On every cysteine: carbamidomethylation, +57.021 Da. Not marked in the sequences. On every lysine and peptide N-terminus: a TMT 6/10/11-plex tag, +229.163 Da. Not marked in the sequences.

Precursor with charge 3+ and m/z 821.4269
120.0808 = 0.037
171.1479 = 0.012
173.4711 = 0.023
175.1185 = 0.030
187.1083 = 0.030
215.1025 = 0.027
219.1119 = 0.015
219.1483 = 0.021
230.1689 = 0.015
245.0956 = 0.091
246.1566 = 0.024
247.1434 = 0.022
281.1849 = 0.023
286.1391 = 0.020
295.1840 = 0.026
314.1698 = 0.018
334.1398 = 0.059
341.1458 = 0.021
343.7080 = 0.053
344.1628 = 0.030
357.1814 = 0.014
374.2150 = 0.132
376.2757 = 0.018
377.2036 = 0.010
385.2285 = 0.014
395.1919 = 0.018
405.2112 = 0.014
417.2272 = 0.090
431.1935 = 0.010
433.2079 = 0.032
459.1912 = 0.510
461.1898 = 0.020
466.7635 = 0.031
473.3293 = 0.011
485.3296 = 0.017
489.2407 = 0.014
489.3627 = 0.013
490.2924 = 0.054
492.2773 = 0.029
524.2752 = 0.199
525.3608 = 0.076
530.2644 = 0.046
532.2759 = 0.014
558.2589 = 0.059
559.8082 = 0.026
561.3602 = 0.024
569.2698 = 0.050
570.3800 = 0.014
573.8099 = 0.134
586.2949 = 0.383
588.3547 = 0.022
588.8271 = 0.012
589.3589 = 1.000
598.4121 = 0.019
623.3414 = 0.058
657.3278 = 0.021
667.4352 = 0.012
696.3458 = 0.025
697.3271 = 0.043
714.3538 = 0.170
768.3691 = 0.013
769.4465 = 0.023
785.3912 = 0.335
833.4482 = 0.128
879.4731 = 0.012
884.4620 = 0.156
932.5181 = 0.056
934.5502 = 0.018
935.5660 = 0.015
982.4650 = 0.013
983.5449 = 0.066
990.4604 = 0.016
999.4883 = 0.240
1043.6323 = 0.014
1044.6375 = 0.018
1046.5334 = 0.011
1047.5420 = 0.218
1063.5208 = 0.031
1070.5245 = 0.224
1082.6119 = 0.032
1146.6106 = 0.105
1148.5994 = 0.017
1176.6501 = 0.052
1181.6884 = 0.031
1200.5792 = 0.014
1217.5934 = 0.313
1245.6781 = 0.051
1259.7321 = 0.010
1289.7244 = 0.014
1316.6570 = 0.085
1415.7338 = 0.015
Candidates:
1. M[+15.9949]LVPM[+15.9949]VDVVFADVAQPDQAR | 0.99
Mods: oxidation on M1 and oxidation on M5
Calculated mass: 2461.2548 Da
Explained intensity: 81%
Taxon: Chlamydomonas reinhardtii
Interpreted peaks: b3 = 589.3589, internal-PM[+15.9949]VD = 459.1912, y5 = 586.2949, y7 = 785.3912, y11 = 1217.5934, y9 = 999.4883, y10 = 1070.5245, b7 = 1047.5420, y6 = 714.3538, y8 = 884.4620, y3 = 374.2150, b5 = 833.4482, b8 = 1146.6106, internal-PM[+15.9949] = 245.0956, y12 = 1316.6570, b3-CH4SO = 525.3608, b7-CH4SO = 983.5449, internal-PM[+15.9949]VDV = 558.2589, internal-FAD = 334.1398, b6 = 932.5181, b2 = 490.2924, b9 = 1245.6781, y5-NH3 = 569.2698, y6-NH3 = 697.3271, F immonium = 120.0808, internal-VFAD = 433.2079, b8-CH4SO = 1082.6119, b9-CH4SO = 1181.6884, internal-VPM[+15.9949] = 344.1628, y1 = 175.1185, internal-VD-CO = 187.1083, internal-VD = 215.1025, y6-H2O = 696.3458, y2 = 246.1566, a3 = 561.3602, b5-CH4SO = 769.4465, internal-VF = 247.1434, internal-VF-CO = 219.1483, internal-QPD = 341.1458, internal-PM[+15.9949]VDVV = 657.3278, internal-ADV = 286.1391, internal-VDV = 314.1698, y13 = 1415.7338, whole tag = 230.1689, internal-FA = 219.1119, y4 = 489.2407, y9-NH3 = 982.4650, y7-NH3 = 768.3691, b1 = 377.2036

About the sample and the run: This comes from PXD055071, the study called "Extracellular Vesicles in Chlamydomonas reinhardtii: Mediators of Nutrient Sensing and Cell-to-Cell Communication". Sample organism: Chlamydomonas reinhardtii. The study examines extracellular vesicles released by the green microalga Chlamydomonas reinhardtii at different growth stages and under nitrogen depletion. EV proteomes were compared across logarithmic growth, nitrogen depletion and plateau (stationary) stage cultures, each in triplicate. The sample: material: extracellular vesicles from culture medium. Proteins were subjected to digestion with trypsin. Acquired on Orbitrap Fusion with HCD.